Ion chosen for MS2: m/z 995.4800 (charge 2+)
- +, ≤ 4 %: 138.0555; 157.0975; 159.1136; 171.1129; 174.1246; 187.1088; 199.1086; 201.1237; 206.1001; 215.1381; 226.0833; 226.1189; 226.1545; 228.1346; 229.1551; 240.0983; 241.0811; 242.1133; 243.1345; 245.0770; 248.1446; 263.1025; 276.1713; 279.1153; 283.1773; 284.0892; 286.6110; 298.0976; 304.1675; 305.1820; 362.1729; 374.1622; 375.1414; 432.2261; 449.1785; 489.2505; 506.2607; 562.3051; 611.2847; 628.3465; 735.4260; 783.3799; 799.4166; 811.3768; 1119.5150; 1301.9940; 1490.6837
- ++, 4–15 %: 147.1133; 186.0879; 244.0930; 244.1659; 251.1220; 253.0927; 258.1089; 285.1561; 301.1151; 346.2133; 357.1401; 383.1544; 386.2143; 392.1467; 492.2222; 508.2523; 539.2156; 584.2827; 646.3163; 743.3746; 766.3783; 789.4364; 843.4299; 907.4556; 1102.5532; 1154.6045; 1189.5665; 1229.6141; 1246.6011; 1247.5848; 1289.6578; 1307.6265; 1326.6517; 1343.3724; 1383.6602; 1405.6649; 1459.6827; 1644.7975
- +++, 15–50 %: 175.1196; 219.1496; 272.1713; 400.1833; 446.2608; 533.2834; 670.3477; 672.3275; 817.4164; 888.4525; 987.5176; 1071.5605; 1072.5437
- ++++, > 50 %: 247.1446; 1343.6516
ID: FVVGQDPGSDVAFHFNPR picked at isotope +1
Certainty: 0.85
Competing matches: FVVGQ(deam)DPGSDVAFHFNPR [0.05]
Deamidation and a 13C precursor both add about 1 Da.
Mods: none | Protein match: Galectin-4 (LGALS4, P56470) | Residues: 50-67 | Taxon: Homo sapiens | Order taken from the database: F1-V2, G4-D6
Peak assignments, taking the likeliest candidate: 1343.6516 y12 | 247.1446 b2 | 219.1496 a2 | 400.1833 VGQD internal | 672.3275 y12^2 | 670.3477 y5 | 533.2834 y4 | 987.5176 y8 | 888.4525 y7 | 272.1713 y2 | 817.4164 y6 | 175.1196 y1 | 301.1151 GQD internal | 244.0930 QD internal | 386.2143 y3 | 357.1401 DPGS internal | 1102.5532 y9 | 285.1561 VGQ internal | 1189.5665 y10 | 346.2133 b3 | 646.3163 b6 | 1246.6011 y11 | 743.3746 b7 | 186.0879 GQ internal | 157.0975 VG internal | 171.1129 VA internal | 783.3799 b8-NH3 | 242.1133 PGS internal

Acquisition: Origin (species): Homo sapiens. Fragmentation type: HCD.